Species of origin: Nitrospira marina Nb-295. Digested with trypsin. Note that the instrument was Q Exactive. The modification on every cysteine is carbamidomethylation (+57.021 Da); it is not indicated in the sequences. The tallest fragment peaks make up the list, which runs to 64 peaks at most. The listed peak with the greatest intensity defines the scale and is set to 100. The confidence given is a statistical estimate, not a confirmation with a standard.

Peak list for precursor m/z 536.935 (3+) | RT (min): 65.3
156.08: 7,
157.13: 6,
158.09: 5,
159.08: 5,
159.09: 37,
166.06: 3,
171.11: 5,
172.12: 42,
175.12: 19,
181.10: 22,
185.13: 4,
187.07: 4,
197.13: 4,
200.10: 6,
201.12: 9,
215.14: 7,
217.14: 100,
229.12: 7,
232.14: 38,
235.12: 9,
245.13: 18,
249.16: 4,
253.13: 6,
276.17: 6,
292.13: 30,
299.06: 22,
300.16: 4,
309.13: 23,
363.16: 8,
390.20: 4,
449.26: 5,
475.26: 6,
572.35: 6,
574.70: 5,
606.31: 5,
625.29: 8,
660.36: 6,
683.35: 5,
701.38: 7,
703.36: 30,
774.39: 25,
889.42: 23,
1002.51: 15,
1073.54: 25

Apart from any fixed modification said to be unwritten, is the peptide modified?
Nope.

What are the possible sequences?
MIYQALDAPMKDGR - 0.99

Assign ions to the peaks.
{"a(2)": 217.14, "y(2)": 232.14, "y(6)": 703.36, "int(YQ)": 292.13, "y(10)": 1073.54, "y(7)": 774.39, "y(8)": 889.42, "y(1)": 175.12, "b(2)": 245.13, "y(9)": 1002.51, "int(LD-CO)": 201.12, "int(YQA)": 363.16, "int(LD)": 229.12, "int(QA)": 200.10, "int(AL-CO)": 157.13, "y(4)": 475.26, "y(5)": 606.31, "y(1)-NH3": 158.09, "int(AL)": 185.13, "int(ALD)": 300.16, "int(DA)": 187.07}

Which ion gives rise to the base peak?
Peak at m/z 217.14, assigned a(2): the first 2 residues (MI), charge 1+, minus CO.

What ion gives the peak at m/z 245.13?
It is b(2) at m/z 245.13: the first 2 residues (MI), charge 1+.

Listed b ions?
b2.

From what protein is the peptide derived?
BolA-like protein (NITMOv2_4089, A0A0K2GHR8, Nitrospira moscoviensis), residues 52 to 65.